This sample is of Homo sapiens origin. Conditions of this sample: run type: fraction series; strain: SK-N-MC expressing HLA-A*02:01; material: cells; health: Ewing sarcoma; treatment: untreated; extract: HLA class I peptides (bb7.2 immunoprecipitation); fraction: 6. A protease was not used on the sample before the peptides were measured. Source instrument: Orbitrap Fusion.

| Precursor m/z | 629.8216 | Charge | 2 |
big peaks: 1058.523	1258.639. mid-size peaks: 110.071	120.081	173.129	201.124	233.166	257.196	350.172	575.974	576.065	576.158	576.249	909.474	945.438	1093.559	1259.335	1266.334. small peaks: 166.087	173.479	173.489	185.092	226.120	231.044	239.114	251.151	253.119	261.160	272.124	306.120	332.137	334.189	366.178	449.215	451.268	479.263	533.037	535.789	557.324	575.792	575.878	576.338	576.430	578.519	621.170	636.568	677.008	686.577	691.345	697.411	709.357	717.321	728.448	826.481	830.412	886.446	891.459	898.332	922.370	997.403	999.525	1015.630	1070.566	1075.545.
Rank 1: SILDIHTEPSF (99%)
Elemental formula: C57H87N13O19
Calculated mass: 1257.6241 Da
Precursor error: +3.6 ppm
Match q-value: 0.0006
Protein match: Protein FAM91A1 (FAM91A1, Q658Y4)
Neutral mass: 1257.629 Da
Stretches of unproven order: S1-I2, H6-E8
Fragment ions: {"110.071": "imm. H", "120.081": "imm. F", "166.087": "y1", "173.129": "a2", "201.124": "b2", "253.119": "y2", "350.172": "y3", "366.178": "int(DIH)", "479.263": "int(LDIH)", "717.321": "y6", "830.412": "y7", "891.459": "b8-H2O", "909.474": "b8", "945.438": "y8", "1058.523": "y9", "1075.545": "b10-H2O", "1093.559": "b10", "1258.639": "precursor"}